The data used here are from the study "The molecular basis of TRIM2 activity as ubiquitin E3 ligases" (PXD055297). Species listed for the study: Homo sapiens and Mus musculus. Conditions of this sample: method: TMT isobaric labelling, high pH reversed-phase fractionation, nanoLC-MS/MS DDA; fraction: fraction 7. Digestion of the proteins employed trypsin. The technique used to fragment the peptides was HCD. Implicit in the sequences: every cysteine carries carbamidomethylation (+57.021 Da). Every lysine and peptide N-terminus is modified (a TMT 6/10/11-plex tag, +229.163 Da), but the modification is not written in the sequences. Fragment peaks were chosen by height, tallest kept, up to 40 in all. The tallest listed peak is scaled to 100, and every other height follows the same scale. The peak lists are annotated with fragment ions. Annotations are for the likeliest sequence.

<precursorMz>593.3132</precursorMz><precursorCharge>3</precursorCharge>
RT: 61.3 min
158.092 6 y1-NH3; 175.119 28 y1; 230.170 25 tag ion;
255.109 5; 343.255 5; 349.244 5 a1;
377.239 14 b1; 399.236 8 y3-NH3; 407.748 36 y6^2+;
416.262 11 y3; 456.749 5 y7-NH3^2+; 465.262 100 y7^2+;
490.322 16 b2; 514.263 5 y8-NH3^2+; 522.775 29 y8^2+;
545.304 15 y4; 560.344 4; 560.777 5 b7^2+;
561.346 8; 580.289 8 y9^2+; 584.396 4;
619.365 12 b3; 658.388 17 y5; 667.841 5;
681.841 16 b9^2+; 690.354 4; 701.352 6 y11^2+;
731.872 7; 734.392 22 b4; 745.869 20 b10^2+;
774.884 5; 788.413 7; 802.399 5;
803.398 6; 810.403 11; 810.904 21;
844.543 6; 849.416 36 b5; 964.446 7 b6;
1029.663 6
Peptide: FLEDDDRLEQIR (very strong)
Mods: only the fixed ones | Backbone bonds with an ion: 11 of 11 | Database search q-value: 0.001 | Protein: Tryptophan--tRNA ligase, cytoplasmic (Wars1, P32921) | Species: Mus musculus | Observed mass: 1776.918 Da | Specificity: one end was not made by the enzyme